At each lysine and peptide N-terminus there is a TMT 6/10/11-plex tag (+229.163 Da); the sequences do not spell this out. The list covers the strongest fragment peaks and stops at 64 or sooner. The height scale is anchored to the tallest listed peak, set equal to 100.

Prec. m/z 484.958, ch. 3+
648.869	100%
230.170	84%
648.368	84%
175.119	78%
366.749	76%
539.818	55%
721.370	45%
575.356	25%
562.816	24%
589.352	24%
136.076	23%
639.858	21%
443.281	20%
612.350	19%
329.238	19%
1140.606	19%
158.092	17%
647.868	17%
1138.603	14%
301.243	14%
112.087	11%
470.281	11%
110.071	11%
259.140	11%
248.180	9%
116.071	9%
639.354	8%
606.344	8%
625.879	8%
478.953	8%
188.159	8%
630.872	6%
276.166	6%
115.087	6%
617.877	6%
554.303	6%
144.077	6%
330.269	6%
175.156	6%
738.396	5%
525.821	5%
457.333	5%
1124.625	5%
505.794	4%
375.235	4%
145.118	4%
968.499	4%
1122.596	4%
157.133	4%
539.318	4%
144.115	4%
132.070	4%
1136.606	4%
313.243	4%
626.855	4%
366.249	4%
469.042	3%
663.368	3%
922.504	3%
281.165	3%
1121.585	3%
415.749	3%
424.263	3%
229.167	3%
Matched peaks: 175.119: y1 | 276.166: y2 | 375.235: y3 | 366.749: y4++ | 424.263: y5++ | 505.794: y6++ | 1124.625: y7 | 562.816: y7++ | 329.238: b1 | 443.281: b2 | 606.344: b3 | 721.370: b4 | 539.818: b5++ | 589.352: b6++ | 158.092: y1-NH3 | 259.140: y2-NH3 | 415.749: y5-NH3++ | 554.303: y7-NH3++ | 630.872: b7-H2O++ | 301.243: a1 | 478.953: parent-H2O+++ | 457.333: internal KV | 112.087: imm(R-NH3) | 136.076: imm(Y) | 230.170: whole tag
First choice: VNYDKVTR
Conf.: very strong
Modifications: only the fixed ones
Bond coverage: 7 of 7
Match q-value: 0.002
Protein match: S-adenosylmethionine synthase (MAT, Q9GN14)
Residues: 70-77

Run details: Organism of origin: Plasmodium falciparum. Conditions of this sample: material: schizont-infected erythrocytes; genotype: PfAIP-2xFKBP-GFP with mCherry-FRB-BirA* ligase; extract: streptavidin enrichment of biotinylated proteins; method: TMT labelling, nanoLC-MS/MS Q Exactive Plus, positive DDA; mixed samples: rapalog-treated and untreated. Digestion of the proteins employed trypsin.